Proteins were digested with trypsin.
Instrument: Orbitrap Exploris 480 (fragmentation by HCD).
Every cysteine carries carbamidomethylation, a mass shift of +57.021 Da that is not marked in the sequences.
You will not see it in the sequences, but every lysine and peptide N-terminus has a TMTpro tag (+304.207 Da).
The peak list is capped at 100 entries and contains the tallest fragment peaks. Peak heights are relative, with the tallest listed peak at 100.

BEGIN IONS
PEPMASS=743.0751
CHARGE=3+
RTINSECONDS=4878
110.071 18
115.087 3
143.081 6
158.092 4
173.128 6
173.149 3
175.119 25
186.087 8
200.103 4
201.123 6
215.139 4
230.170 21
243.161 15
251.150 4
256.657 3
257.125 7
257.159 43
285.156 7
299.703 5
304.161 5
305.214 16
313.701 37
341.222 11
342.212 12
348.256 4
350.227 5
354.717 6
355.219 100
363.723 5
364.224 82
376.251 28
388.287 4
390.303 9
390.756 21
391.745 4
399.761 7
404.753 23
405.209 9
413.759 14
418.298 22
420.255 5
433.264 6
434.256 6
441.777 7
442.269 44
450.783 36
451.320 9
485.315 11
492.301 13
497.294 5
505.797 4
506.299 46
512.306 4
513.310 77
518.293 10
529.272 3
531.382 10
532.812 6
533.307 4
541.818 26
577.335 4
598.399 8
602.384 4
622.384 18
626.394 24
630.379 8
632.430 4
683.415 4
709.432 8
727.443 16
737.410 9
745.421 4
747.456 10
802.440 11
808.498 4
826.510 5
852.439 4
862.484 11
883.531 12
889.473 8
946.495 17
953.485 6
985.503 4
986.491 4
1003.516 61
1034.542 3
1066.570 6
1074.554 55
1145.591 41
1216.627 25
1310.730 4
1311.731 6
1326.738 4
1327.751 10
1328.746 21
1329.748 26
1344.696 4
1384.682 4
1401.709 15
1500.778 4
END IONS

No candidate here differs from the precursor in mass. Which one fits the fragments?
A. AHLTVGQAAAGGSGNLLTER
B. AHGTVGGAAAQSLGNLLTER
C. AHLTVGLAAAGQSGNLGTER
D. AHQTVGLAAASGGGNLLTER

A: AHLTVGQAAAGGSGNLLTER. How many b and y ions match? 29 for A, 9 for B, 17 for C and 17 for D.

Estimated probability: 0.99
Ion assignments:
- 110.071: H immonium
- 115.087: int AA-CO
- 143.081: int AA
- 158.092: y1-NH3
- 173.128: int TV-CO
- 175.119: y1
- 186.087: int GQ
- 200.103: int QA
- 201.123: int TV
- 215.139: int LT
- 251.150: int HL
- 257.125: int GQA
- 257.159: b2^2
- 285.156: int VGQ
- 304.161: y2
- 305.214: cleaved tag
- 313.701: b3^2
- 348.256: a1
- 355.219: b4-H2O^2
- 364.224: b4^2
- 376.251: b1
- 404.753: b5-H2O^2
- 405.209: y3
- 413.759: b5^2
- 433.264: b6-H2O^2
- 442.269: b6^2
- 485.315: a2
- 497.294: b7-H2O^2
- 506.299: b7^2
- 513.310: b2
- 518.293: y4
- 529.272: y11-NH3^2
- 532.812: b8-H2O^2
- 533.307: b8-NH3^2
- 541.818: b8^2
- 577.335: b9^2
- 598.399: a3
- 626.394: b3
- 709.432: b4-H2O
- 727.443: b4
- 745.421: y6
- 802.440: y7
- 808.498: b5-H2O
- 826.510: b5
- 883.531: b6
- 889.473: y8
- 946.495: y9
- 985.503: y10-H2O
- 986.491: y10-NH3
- 1003.516: y10
- 1074.554: y11
- 1145.591: y12
- 1216.627: y13
- 1344.696: y14
- 1384.682: y15-NH3
- 1401.709: y15
- 1500.778: y16
Likely co-fragmented peptide: LLTDDGNK (2+, m/z 742.43): y1 451.320, b2 531.382, y3 622.384, b3 632.430, y4 737.410, b4 747.456, y5 852.439, b5 862.484, y6 953.485, y7 1066.570